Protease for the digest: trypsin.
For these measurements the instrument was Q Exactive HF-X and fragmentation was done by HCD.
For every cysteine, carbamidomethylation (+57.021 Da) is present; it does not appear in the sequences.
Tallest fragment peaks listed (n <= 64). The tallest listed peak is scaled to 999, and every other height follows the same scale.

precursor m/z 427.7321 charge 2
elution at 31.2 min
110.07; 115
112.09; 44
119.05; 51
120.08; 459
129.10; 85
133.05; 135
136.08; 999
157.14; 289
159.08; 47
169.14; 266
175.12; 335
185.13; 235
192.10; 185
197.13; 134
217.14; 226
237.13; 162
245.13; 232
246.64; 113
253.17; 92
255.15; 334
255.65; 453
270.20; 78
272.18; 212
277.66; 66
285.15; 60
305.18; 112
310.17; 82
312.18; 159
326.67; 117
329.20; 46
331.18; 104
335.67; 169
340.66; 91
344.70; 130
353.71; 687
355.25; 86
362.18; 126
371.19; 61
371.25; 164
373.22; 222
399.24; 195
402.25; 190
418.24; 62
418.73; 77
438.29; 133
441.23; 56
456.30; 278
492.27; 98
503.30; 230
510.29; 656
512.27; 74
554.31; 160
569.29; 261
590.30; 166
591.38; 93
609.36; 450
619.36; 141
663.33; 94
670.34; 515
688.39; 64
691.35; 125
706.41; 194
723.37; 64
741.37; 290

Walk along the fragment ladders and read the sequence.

Taking the precursor at m/z 427.7321 with its charge of 2+, we get a neutral mass of 853.450 Da.

y-ion series, C-terminus onward, starting at 19.018 (water plus a proton):
y1 175.12: +156.10 = R
y2 312.18: +137.06 = H
y3 441.23: +129.05 = E
y4 512.27: +71.04 = A
y5 569.29: +57.02 = G
y6 670.34: +101.05 = T
y7 741.37: +71.03 = A
Gap from the last y ion to MH+: 113.09 = L/I

It matches IATGAEHR, which is 853.441 Da by calculation. The steps do not tell L from I, so the letters chosen there are not shown by the ladders.

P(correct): 0.99
Peak assignments: 110.07 = H immonium; 112.09 = R-NH3 immonium; 157.14 = a2; 175.12 = y1; 185.13 = b2; 285.15 = y5++; 312.18 = y2; 326.67 = y6-H2O++; 335.67 = y6++; 362.18 = y7-H2O++; 371.19 = y7++; 441.23 = y3; 512.27 = y4; 569.29 = y5; 670.34 = y6; 741.37 = y7